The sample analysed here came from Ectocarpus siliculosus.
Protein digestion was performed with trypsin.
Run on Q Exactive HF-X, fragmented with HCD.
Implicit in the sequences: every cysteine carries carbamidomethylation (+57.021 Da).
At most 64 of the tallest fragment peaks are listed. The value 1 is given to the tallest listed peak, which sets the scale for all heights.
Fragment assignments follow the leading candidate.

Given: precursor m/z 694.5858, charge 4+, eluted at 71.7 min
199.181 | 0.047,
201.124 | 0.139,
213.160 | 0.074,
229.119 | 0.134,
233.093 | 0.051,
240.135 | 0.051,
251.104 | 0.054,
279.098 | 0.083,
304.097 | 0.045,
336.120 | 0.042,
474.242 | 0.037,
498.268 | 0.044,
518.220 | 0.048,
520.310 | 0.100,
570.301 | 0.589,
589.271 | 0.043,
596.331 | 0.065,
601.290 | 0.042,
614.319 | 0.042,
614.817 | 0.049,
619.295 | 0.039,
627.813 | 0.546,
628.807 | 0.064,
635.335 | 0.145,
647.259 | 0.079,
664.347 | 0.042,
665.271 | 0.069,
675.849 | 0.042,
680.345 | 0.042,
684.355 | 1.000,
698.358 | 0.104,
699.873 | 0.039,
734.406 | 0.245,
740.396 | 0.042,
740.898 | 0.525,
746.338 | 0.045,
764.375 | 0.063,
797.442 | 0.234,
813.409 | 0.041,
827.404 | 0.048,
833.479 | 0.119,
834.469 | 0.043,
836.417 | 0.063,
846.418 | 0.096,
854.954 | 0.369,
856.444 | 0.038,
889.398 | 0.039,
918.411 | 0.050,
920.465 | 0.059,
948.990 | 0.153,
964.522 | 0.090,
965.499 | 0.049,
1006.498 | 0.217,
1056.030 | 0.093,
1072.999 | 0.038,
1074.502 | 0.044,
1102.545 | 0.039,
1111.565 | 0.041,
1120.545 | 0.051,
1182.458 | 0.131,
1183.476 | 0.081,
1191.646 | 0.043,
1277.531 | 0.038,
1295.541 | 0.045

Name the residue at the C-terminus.
Arginine (R)

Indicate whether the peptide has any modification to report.
Yes, this peptide has deamidation on Q17.

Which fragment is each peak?
698.358: y6
570.301: y10 2+
627.813: y11 2+ +D
684.355: y12 2+ +L
740.898: y13 2+ +I
854.954: y15 2+ +DL
920.465: y16 2+ +M
948.990: y17 2+ +G
1006.498: y18 2+ +D
1056.030: y19 2+ +V
1120.545: y20 2+ +E
279.098: b2 +YD
336.120: b3 +G
665.271: b6 +TVE
1182.458: b11
1295.541: b12 +L
680.345: y6-H2O
619.295: y11-NH3 2+
675.849: y12-NH3 2+
518.220: b5-H2O
647.259: b6-H2O
746.338: b7-H2O
1277.531: b12-H2O
251.104: a2
201.124: int. TV
229.119: int. VE
304.097: int. DGM

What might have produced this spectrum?
1) YDGTVEVDGMDLILDGQ[Deamidated]RVPTSHTR (prob. 95%)

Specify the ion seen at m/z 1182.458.
You are looking at b11 at m/z 1182.458, which corresponds to the first 11 residues (YDGTVEVDGMD), charge 1+.

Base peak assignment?
The ion y12 2+ gives the peak at m/z 684.355; it corresponds to the last 12 residues (LDGQRVPTSHTR), charge 2+.